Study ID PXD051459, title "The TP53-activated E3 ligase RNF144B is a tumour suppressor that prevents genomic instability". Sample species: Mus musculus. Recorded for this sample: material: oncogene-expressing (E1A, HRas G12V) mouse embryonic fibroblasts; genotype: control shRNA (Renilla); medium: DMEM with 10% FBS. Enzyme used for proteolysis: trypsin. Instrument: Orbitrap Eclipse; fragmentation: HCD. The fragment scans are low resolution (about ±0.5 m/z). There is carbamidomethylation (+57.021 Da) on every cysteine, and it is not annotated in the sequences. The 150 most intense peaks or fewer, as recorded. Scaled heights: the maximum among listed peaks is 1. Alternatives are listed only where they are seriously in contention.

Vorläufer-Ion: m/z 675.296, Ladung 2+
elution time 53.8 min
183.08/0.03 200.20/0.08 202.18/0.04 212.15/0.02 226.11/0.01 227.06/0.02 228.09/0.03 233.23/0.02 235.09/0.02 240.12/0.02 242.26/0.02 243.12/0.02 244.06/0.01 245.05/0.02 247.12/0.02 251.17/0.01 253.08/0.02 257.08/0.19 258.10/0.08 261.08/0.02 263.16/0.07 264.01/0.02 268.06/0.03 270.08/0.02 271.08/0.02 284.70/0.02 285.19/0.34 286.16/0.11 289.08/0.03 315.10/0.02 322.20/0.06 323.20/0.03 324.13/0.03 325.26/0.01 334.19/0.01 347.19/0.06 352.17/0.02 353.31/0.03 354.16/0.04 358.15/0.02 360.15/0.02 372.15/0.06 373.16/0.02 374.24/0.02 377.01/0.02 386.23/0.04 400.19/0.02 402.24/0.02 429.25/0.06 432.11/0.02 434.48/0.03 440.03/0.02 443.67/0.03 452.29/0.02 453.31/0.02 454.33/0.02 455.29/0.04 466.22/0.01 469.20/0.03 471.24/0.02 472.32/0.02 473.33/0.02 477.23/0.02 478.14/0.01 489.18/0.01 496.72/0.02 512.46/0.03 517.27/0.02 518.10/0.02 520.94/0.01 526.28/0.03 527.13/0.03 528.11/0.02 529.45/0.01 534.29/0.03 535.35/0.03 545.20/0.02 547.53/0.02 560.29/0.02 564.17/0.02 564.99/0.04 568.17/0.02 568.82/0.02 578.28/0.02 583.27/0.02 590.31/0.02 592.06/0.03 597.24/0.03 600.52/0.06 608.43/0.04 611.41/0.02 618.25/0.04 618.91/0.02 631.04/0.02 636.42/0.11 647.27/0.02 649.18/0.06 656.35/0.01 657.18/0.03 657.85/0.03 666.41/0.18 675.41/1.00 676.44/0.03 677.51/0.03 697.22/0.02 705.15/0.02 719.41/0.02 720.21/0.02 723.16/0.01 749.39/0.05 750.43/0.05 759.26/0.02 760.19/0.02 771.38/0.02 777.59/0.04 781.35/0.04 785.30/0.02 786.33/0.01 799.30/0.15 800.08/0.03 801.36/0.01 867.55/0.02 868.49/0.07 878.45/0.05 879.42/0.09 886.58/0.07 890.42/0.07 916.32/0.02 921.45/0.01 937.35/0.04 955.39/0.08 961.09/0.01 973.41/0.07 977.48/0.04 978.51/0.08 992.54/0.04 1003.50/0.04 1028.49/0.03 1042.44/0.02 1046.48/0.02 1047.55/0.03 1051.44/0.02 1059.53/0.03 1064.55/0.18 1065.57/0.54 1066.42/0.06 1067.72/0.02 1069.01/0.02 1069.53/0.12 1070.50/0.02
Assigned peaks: 263.16 -> y(2)+ +LM, 978.51 -> y(8)+, 1065.57 -> y(9)+ +S, 285.19 -> b(2)+ +FH, 372.15 -> b(3)+ +S, 473.33 -> b(4)+ +T, 636.42 -> b(5)+ +Y, 799.30 -> b(6)+ +Y, 886.58 -> b(7)+ +S, 973.41 -> b(8)+ +S, 354.16 -> b(3)-H2O+, 455.29 -> b(4)-H2O+, 781.35 -> b(6)-H2O+, 868.49 -> b(7)-H2O+, 955.39 -> b(8)-H2O+, 1069.53 -> b(9)-H2O+, 257.08 -> a(2)+, 666.41 -> precursor-H2O++, 1066.42 -> y(9)+ M+1
Peptide: FHSTYYSSNLM (very high, 99%)
Theoretical neutral mass: 1348.5758 Da | Share of listed intensity explained: 34% | Cleavages seen: 8 of 10 | Protein match: Insulin-degrading enzyme (Ide, Q9JHR7) | Location: 244-254 | Taxon: Mus musculus | Measured neutral mass: 1348.577 Da | Termini: one end was not made by the enzyme